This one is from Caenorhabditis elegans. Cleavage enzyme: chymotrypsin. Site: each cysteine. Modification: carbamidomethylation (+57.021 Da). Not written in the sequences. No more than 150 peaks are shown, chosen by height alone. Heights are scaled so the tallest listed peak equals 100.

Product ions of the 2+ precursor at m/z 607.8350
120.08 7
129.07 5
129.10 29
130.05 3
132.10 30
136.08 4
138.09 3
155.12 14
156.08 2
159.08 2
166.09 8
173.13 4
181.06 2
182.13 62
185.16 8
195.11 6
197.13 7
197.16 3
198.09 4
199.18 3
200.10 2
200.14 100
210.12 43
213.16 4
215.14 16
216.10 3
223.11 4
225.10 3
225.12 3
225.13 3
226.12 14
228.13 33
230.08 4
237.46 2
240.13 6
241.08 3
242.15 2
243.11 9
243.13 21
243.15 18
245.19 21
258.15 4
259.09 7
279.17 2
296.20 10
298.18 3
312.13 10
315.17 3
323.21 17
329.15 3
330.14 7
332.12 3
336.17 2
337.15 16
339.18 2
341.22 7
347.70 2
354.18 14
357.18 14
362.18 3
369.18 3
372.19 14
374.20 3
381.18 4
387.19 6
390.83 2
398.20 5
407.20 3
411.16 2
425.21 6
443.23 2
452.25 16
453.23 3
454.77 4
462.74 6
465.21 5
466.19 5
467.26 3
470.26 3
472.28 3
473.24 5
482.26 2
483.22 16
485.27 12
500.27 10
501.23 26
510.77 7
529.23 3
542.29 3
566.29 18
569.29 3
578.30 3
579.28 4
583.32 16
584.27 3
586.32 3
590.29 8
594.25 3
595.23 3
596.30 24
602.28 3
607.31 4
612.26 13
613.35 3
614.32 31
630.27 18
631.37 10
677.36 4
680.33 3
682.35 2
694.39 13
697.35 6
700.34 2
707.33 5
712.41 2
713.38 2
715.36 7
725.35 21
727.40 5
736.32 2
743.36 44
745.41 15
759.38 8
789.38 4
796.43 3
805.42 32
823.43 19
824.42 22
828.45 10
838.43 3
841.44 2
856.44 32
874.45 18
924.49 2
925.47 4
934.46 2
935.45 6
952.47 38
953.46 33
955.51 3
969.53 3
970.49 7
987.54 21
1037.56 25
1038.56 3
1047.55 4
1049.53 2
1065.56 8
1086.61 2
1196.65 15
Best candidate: QVIENKEELL [very high]
Modified residues: none
Molecular formula: C53H91N13O19
Monoisotopic mass: 1213.6554 Da
Matched intensity: 51%
Bonds covered: 9 of 9
Protein match: Arginase (argn-1, A0A1X7RC97)
Residues: 84-93
Taxon: Caenorhabditis elegans
Observed mass: 1213.655 Da
Peptide ends: one end was not made by the enzyme
Order not fixed by the main ion series: none
Peak labels: y(1) at 132.10 | y(2) at 245.19 | y(5) at 631.37 | y(6) at 745.41 | y(7) at 874.45 | y(8) at 987.54 | y(9) at 1086.61 | b(2) at 228.13 | b(3) at 341.22 | b(4) at 470.26 | b(6) at 712.41 | b(7) at 841.44 | b(8) at 970.49 | b(9)^2 at 542.29 | y(5)-H2O at 613.35 | y(6)-H2O at 727.40 | y(7)-H2O at 856.44 | y(8)-H2O at 969.53 | y(8)-H2O^2 at 485.27 | b(2)-H2O at 210.12 | b(3)-H2O at 323.21 | b(4)-H2O at 452.25 | b(4)-NH3 at 453.23 | b(5)-H2O at 566.29 | b(6)-H2O at 694.39 | b(6)-H2O^2 at 347.70 | b(7)-H2O at 823.43 | b(7)-NH3 at 824.42 | b(8)-H2O at 952.47 | b(8)-NH3 at 953.46 | b(9)-H2O at 1065.56 | a(2) at 200.14 | int(VI-CO) at 185.16 | int(VI) at 213.16 | int(IE-CO) at 215.14 | int(IE-H2O) at 225.12 | int(KE-H2O) at 240.13 | int(EE-H2O) at 241.08 | int(IE) at 243.13 | int(NK) at 243.15 | int(KE) at 258.15 | int(EE) at 259.09 | int(ENK-H2O) at 354.18 | int(IEN) at 357.18 | int(KEE-H2O) at 369.18 | int(ENK) at 372.19 | int(KEE) at 387.19 | int(KEEL) at 500.27 | int(ENKE) at 501.23